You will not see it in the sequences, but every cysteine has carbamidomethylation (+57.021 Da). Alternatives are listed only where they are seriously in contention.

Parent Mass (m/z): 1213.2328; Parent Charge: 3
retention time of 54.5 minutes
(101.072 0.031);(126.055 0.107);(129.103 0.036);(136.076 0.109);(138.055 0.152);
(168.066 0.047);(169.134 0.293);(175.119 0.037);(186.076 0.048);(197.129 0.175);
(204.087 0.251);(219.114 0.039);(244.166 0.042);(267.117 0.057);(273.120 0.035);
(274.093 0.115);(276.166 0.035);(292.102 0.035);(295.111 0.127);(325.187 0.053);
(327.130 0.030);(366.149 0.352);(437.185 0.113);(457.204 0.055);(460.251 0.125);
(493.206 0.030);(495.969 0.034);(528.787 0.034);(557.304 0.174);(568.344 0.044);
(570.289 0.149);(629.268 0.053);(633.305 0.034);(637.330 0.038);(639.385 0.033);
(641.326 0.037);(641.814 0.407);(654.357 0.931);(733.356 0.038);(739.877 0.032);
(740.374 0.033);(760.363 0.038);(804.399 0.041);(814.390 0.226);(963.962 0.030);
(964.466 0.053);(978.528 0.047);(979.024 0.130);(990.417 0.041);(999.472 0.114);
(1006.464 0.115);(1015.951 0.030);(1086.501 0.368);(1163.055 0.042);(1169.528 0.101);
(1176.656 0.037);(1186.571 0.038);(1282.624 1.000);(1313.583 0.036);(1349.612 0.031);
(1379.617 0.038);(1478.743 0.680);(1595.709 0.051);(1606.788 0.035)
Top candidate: YMAAPSSGQIYGSGPQGYNTQPVPVSGQCPPPSTR with an M+1 precursor (0.75); or YMAAPSSGQIYGSGPQGYNTQ(deam)PVPVSGQCPPPSTR (0.10); or YMAAPSSGQIYGSGPQGYN(deam)TQPVPVSGQCPPPSTR (0.05)
Neutral mass: 3636.677 Da (M+1 peak)
Interpreted peaks, taking the likeliest candidate:
immonium Q 101.072
immonium Y 136.076
int(PV-CO) 169.134
y1+ 175.119
int(PV) 197.129
a2+ 267.117
int(SGQ) 273.120
y2+ 276.166
b2+ 295.111
int(QPV) 325.187
b3+ 366.149
b4+ 437.185
int(PSSGQ) 457.204
y4+ 460.251
y5+ 557.304
int(PSSGQI) 570.289
int(PVSGQC) 629.268
y12-NH3++ 633.305
y6-NH3+ 637.330
y12++ 641.814
y6+ 654.357
y14++ 739.877
y14++ isotope 740.374
y7+ 814.390
y9+ 999.472
b10+ 1006.464
y10+ 1086.501
b11+ 1169.528
y12+ 1282.624
b13+ 1313.583
y14+ 1478.743
b16+ 1595.709
y15+ 1606.788

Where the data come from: The biological source of the sample is Homo sapiens. Sample details: material: kidney tissue; method: LC-MS/MS, Q Exactive HF. The technique used to fragment the peptides was HCD.